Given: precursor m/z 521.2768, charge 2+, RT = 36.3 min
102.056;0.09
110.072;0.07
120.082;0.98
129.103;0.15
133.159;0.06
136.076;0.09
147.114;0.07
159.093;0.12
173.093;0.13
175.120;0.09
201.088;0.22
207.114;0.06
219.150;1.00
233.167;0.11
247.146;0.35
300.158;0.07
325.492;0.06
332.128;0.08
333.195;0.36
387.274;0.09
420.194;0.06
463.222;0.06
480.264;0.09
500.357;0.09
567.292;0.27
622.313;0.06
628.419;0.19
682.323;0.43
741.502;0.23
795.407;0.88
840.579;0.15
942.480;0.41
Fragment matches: 147.114 = y1 +K; 333.195 = y2 +W; 480.264 = y3 +F; 567.292 = y4 +S; 682.323 = y5 +D; 795.407 = y6 +L; 942.480 = y7 +F; 247.146 = b2 +VF; 129.103 = y1-H2O; 219.150 = a2; 463.222 = int FLDS; 120.082 = immonium F; 159.093 = immonium W
Suggested sequence: VFLDSFWK (0.99)
Modified residues: none
Chemical formula: C53H72N10O12
Mass error: +5.7 ppm
Bond coverage: 7 of 7
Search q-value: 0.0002
Taxon: Acididesulfobacillus acetoxydans
Precursor neutral mass: 1040.539 Da
Stretches of unproven order: none
Looks chimeric with: AEVLQILVR [z=2] - 175.120 = y1; 201.088 = b2; 300.158 = b3; 387.274 = y3; 500.357 = y4; 628.419 = y5; 741.502 = y6

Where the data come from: The sample was taken from Acididesulfobacillus acetoxydans. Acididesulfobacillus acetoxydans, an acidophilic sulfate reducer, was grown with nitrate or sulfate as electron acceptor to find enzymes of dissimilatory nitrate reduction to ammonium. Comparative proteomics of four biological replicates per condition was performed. Sample details: strain: DSM 29876; material: cells; medium: anoxic basal medium with glycerol and yeast extract; time: mid-exponential phase; treatment: nitrate as electron acceptor (20 mM nitrate). Protease for the digest: trypsin. The instrument in this experiment was Orbitrap Exploris 480; ions were fragmented by HCD.